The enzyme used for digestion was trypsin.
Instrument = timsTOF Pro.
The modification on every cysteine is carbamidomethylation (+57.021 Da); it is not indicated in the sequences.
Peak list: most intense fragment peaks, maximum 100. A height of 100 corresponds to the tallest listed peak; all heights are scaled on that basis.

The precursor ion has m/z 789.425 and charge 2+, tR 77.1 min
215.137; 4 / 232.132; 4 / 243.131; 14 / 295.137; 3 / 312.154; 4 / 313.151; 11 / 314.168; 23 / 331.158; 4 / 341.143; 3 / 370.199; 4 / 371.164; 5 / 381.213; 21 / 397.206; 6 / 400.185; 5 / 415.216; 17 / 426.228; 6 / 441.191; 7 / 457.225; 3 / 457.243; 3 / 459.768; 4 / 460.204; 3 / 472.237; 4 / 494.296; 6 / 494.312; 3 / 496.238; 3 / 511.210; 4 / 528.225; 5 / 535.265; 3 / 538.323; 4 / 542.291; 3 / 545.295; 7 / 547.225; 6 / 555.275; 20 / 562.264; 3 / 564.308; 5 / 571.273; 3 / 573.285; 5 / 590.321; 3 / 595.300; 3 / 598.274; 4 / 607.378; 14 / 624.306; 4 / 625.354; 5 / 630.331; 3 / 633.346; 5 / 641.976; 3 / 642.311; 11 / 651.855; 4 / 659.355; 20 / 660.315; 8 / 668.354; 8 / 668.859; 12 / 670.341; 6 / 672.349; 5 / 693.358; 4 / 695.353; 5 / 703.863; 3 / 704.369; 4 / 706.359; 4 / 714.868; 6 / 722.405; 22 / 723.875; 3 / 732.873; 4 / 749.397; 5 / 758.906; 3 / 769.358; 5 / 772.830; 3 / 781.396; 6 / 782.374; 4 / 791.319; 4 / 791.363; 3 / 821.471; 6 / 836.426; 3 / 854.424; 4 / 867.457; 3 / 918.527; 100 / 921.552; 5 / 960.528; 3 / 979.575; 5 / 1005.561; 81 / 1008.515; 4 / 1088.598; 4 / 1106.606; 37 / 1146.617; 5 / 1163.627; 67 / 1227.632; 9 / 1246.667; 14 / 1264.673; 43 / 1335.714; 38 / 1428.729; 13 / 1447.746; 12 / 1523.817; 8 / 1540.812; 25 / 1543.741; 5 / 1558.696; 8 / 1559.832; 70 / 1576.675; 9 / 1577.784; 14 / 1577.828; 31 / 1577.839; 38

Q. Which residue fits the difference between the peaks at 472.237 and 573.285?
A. The gap comes to 101.048. The residue that fits is threonine (T), residue mass 101.048.

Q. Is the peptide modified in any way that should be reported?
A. No modifications to list.

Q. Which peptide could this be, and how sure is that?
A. IEATGTSPVDLLSFK 99%

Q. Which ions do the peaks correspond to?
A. 215.14 [a2], 243.13 [b2], 312.15 [internal PVD], 314.17 [b3], 331.16 [internal ATGT], 381.21 [y3], 397.21 [b4-H2O], 415.22 [b4], 459.77 [y8^2], 472.24 [b5], 494.30 [y4], 538.32 [internal PVDLL], 545.30 [y10-NH3^2], 555.28 [b6-H2O], 573.29 [b6], 607.38 [y5], 625.35 [internal PVDLLS], 642.31 [b7-H2O], 659.36 [y13-H2O^2], 660.32 [b7], 668.35 [y13^2], 668.86 [y13^2 13C], 722.41 [y6], 723.88 [y14-H2O^2], 732.87 [y14^2], 821.47 [y7], 918.53 [y8], 1005.56 [y9], 1088.60 [y10-H2O], 1106.61 [y10], 1163.63 [y11], 1246.67 [y12-H2O], 1264.67 [y12], 1335.71 [y13], 1577.84 [precursor]

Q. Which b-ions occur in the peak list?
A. b2, b3, b4, b5, b6 and b7.

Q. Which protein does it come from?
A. LOW QUALITY PROTEIN: apolipoprotein Bb, tandem duplicate 1 (apobb.1, A0A6P6RLQ1, Carassius auratus), residues 1329 to 1343 (not unique: other genes encoding it, 1).

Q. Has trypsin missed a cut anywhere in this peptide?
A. The peptide contains none.

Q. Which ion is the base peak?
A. The identity of the m/z 918.527 peak is y8: the last 8 residues (PVDLLSFK), charge 1+.